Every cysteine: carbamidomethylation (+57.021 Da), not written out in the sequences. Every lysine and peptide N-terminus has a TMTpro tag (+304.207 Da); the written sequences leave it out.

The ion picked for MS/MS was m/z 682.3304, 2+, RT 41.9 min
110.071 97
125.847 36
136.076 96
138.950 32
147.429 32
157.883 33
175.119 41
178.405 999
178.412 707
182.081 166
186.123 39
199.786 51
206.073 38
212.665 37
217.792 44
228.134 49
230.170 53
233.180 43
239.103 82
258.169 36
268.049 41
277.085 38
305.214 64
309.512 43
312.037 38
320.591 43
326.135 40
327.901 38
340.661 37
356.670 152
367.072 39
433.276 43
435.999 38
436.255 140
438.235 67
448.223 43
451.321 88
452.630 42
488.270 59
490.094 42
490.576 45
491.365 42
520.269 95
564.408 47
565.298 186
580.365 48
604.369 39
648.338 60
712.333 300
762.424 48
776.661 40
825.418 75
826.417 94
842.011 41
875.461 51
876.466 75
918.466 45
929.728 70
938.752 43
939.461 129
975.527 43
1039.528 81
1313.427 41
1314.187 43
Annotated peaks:
m/z 182.081: y1
m/z 239.103: y2
m/z 326.135: y3
m/z 436.255: b1
m/z 565.298: b2
m/z 712.333: b3
m/z 825.418: b4
m/z 939.461: b5
m/z 648.338: b3-CH4SO
m/z 875.461: b5-CH4SO
m/z 136.076: immonium Y
m/z 305.214: whole tag
Putative IDs:
1. MEM[+15.9949]INVSGY (prob. 99%)
Modified residues: oxidation on M3
Calculated monoisotopic mass: 1362.6484 Da
Intensity explained: 25%
Cleavages seen: 8 of 8
From protein: Lon protease homolog, mitochondrial (LONP1, P36776)
Measured neutral mass: 1362.646 Da

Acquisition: This one is from Homo sapiens. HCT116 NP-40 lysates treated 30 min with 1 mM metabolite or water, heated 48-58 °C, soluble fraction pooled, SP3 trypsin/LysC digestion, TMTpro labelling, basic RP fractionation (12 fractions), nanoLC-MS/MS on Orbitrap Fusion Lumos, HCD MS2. The sample: strain: HCT116; material: cell lysate; extract: soluble fraction after 48-58 °C heat gradient; multiplexed treatments: water control, O-acetyl-ADP-ribose, ADP-ribose, nicotinamide, NAD, AMP (1 mM each). Enzymatic digestion was performed using trypsin. Note that the data were acquired on Orbitrap Fusion Lumos with HCD fragmentation.